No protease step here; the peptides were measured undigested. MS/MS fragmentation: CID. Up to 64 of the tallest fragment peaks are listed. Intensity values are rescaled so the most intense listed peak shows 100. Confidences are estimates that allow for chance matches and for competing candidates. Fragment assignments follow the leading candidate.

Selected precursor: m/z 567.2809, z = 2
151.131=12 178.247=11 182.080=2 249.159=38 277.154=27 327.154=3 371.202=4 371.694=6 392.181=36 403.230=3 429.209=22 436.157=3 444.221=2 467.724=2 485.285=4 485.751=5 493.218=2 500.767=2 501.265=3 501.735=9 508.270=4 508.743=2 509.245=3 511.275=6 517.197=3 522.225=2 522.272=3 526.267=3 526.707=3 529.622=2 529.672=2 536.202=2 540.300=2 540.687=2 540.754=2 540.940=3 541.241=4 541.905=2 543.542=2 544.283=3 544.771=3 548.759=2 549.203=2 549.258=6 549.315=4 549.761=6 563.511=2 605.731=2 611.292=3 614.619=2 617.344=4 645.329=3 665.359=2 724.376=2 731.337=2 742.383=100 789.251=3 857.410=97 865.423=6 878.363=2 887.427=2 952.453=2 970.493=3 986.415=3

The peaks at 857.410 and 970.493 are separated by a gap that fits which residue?
The residue mass of leucine or isoleucine (L/I) is 113.084, which matches the gap of 113.083.

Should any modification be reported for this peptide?
No modifications to list.

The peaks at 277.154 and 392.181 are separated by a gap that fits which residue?
The peaks are 115.027 apart, matching aspartate (D) with residue mass 115.027.

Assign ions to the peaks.
y3 (403.230); y5 (645.329); y6 (742.383); y6^2 (371.694); y7 (857.410); y7^2 (429.209); y8 (970.493); y8^2 (485.751); b2 (277.154); b3 (392.181); b6 (731.337); b7 (887.427); b7^2 (444.221); b8^2 (501.735); y6-H2O (724.376); b8-NH3^2 (493.218); a2 (249.159); internal-PNQRD (611.292)

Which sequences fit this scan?
- YLDPNQRDL	very high, 99%
Likely co-fragmented peptide: VRTPYTM[Oxidation]SY [z=2] - y1 (182.080); y4 (517.197); b5 (617.344); b7 (865.423); y7 (878.363); b8 (952.453)